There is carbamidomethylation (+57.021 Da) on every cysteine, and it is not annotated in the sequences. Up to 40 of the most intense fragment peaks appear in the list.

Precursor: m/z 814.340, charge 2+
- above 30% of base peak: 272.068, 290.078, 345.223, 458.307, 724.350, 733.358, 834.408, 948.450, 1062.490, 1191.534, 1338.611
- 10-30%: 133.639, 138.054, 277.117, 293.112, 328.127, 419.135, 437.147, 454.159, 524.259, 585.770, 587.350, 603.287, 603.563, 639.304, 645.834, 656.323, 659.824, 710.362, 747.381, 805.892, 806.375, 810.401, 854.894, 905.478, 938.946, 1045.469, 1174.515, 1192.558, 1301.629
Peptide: ECFENNSCEIRGL, probability 99%
Modifications: only the fixed ones; Elemental formula: C65H102N20O25S2; Monoisotopic mass: 1626.6766 Da; Intensity explained: 59%; Bonds covered: 9 of 12; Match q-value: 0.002; Stretches of unproven order: E1-C2, R11-L13
Interpreted peaks: 345.223 y3+, 458.307 y4+, 587.350 y5+, 747.381 y6+, 834.408 y7+, 948.450 y8+, 1062.490 y9+, 1191.534 y10+, 1338.611 y11+, 290.078 b2+, 437.147 b3+, 1045.469 y9-NH3+, 1174.515 y10-NH3+, 272.068 b2-H2O+, 419.135 b3-H2O+, 277.117 int. FE

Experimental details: Protease for the digest: chymotrypsin. Peptides were fragmented with HCD and the spectra were recorded on Q Exactive.